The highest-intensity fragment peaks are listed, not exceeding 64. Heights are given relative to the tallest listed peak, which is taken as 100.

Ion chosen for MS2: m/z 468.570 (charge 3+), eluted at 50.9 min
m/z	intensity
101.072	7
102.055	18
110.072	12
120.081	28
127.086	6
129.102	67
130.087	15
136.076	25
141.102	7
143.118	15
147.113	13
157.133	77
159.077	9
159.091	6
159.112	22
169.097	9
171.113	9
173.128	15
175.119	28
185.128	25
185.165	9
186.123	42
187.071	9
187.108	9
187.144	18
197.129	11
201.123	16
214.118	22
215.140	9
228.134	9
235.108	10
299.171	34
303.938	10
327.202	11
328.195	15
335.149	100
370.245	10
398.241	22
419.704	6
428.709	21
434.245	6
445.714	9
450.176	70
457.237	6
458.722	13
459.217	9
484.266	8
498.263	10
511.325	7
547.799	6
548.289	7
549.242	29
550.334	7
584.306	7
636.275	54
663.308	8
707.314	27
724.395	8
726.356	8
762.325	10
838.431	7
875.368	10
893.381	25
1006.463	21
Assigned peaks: {"immonium E": 102.055, "int(LG-CO)": 143.118, "a2": 157.133, "int(AS)": 159.077, "int(SV-CO)": 159.112, "int(SV-H2O)": 169.097, "int(LG)": 171.113, "y1": 175.119, "b2": 185.128, "int(NV-CO)": 186.123, "int(GE)": 187.071, "int(SV)": 187.108, "int(NV)": 214.118, "int(IN)": 228.134, "b3": 299.171, "int(INV)": 327.202, "y2": 335.149, "a4": 370.245, "b4": 398.241, "y3": 450.176, "b5": 511.325, "y4": 549.242, "b6-H2O": 550.334, "y5": 636.275, "y6": 707.314, "b9-NH3": 838.431, "y8-H2O": 875.368, "y8": 893.381, "y9": 1006.463}
ID: AINVLGEASVDC(+57.02)R (almost certain, 99%)
Modifications: carbamidomethylation on C12
Chemical formula: C57H98N18O21S
Calculated mass: 1402.6875 Da
Intensity explained: 63%
Cleavages seen: 10 of 12
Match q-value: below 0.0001

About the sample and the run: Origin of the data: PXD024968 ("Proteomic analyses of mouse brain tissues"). The sample analysed here came from Mus musculus. enzyme=trypsin. Spectra from Q Exactive HF, fragmentation method HCD.